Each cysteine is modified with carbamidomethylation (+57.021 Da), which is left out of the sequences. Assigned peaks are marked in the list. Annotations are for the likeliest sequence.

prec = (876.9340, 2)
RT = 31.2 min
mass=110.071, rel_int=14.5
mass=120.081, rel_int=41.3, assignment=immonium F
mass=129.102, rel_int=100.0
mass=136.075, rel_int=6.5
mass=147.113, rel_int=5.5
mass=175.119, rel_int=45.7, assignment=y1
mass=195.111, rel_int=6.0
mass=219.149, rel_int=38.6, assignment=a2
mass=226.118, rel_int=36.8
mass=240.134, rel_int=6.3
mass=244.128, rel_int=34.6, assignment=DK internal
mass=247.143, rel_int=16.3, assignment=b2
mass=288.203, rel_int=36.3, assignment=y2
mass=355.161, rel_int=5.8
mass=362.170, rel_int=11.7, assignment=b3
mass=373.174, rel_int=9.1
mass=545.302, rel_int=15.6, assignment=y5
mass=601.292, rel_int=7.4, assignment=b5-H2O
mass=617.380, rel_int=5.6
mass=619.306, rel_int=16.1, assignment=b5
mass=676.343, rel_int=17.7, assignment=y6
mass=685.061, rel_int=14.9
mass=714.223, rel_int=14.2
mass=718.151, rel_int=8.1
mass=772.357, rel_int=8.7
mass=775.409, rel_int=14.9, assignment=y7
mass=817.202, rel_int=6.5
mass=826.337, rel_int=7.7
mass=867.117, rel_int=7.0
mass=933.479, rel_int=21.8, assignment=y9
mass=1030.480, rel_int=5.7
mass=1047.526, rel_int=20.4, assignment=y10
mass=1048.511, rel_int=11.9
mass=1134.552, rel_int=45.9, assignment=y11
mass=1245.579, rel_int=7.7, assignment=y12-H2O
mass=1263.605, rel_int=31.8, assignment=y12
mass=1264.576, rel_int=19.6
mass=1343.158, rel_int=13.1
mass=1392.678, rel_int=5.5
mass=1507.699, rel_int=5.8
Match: VFDKESNGTVMGAELR (prob. 99%)
Mods: none
Formula: C74H121N21O26S
Share of listed intensity explained: 57%
Bonds covered: 11 of 15
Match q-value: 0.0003
Taxon: Mus musculus
Observed mass: 1751.853 Da
Residues the ladder does not order: V1-F2, G8-T9, G12-E14

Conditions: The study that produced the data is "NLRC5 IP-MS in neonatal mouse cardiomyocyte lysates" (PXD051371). The biological material was derived from Mus musculus. Proteins were proteolysed with trypsin. Mass spectrometer: Q Exactive HF. Fragmentation method: HCD.